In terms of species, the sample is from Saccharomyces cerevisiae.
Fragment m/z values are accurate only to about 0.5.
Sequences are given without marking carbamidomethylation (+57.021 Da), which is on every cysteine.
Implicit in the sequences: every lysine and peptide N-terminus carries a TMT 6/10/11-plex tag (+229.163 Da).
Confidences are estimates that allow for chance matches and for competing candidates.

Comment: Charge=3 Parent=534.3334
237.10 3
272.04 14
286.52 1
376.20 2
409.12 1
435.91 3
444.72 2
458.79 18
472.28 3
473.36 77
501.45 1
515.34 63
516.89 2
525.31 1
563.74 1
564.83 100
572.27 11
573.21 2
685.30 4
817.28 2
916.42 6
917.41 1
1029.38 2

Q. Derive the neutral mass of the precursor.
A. That works out to 1599.978 Da: (m/z − 1.00728) × 3.

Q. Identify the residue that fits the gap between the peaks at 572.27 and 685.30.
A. The difference is 113.03, which corresponds to leucine or isoleucine (L/I), residue mass 113.08.

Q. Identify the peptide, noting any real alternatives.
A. VASICGVIVPK (very high)

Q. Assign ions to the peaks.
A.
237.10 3 [y2^2]
272.04 14 [unknown]
286.52 1 [unknown]
376.20 2 [unknown]
409.12 1 [unknown]
435.91 3 [unknown]
444.72 2 [unknown]
458.79 18 [b7^2]
472.28 3 [unknown]
473.36 77 [y2]
501.45 1 [unknown]
515.34 63 [b8^2]
516.89 2 [unknown]
525.31 1 [unknown]
563.74 1 [unknown]
564.83 100 [b9^2]
572.27 11 [y3]
573.21 2 [y3 iso1]
685.30 4 [y4]
817.28 2 [b6]
916.42 6 [b7]
917.41 1 [b7 iso1]
1029.38 2 [unknown]

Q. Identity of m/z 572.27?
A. Identity of m/z 572.27: y3 - the last 3 residues (VPK), charge 1+.

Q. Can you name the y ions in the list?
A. y2, y3 and y4.

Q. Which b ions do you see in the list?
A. b6, b7, b8 and b9.